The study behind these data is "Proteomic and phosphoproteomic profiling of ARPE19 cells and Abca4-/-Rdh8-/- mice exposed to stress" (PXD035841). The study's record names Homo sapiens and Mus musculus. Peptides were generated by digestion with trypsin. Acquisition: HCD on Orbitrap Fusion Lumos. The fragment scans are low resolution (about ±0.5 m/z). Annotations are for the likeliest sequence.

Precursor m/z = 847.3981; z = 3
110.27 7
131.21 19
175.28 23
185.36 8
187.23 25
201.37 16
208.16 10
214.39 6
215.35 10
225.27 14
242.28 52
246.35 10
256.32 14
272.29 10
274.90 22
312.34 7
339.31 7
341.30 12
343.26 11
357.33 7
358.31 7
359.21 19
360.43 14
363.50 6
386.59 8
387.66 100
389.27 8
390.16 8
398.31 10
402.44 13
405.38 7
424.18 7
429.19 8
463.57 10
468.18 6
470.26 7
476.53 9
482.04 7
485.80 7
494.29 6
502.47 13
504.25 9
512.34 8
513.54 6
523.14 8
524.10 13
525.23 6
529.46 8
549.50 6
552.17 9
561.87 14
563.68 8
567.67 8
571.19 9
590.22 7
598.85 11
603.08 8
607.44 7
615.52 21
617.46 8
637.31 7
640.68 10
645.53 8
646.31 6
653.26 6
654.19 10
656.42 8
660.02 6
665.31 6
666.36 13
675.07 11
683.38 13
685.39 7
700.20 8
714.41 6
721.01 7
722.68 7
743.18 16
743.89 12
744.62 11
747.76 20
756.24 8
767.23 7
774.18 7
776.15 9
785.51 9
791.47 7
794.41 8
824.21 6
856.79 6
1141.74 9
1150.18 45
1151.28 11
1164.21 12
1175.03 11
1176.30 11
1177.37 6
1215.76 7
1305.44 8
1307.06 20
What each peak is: 175.28 -> y1 +R, 387.66 -> y3 +PD, 502.47 -> y4 +D, 615.52 -> y5 +L, 856.79 -> y7 +IQ, 607.44 -> y10^2 +LQ[Deamidated]D, 1150.18 -> y19^2, 242.28 -> b2 +LQ, 402.44 -> b3 +C[Carbamidomethyl], 463.57 -> b8^2, 721.01 -> b12^2, 785.51 -> b13^2 +Q[Deamidated], 272.29 -> y2-18, 225.27 -> b2-17, 214.39 -> a2, 110.27 -> Imm-H
Candidate peptides:
1) LQC[Carbamidomethyl]SLDAHEIC[Carbamidomethyl]LQ[Deamidated]DIQLDPDR: 85%
2) LQC[Carbamidomethyl]SLDAHEIC[Carbamidomethyl]LQDIQ[Deamidated]LDPDR: 5%
Modified residues: carbamidomethylation on C3, carbamidomethylation on C11 and deamidation on Q13
Formula: C105H170N30O39S2
Theoretical neutral mass: 2539.1683 Da
Precursor error: +1.6 ppm
Share of listed intensity explained: 30%
Backbone bonds with an ion: 11 of 20
Protein: GA-binding protein alpha chain (Gabpa, Q00422)
Position in protein: 59-79
Taxon: Mus musculus
Order not fixed by the main ion series: L1-Q2, S4-H8, E9-C11, I15-Q16, P19-D20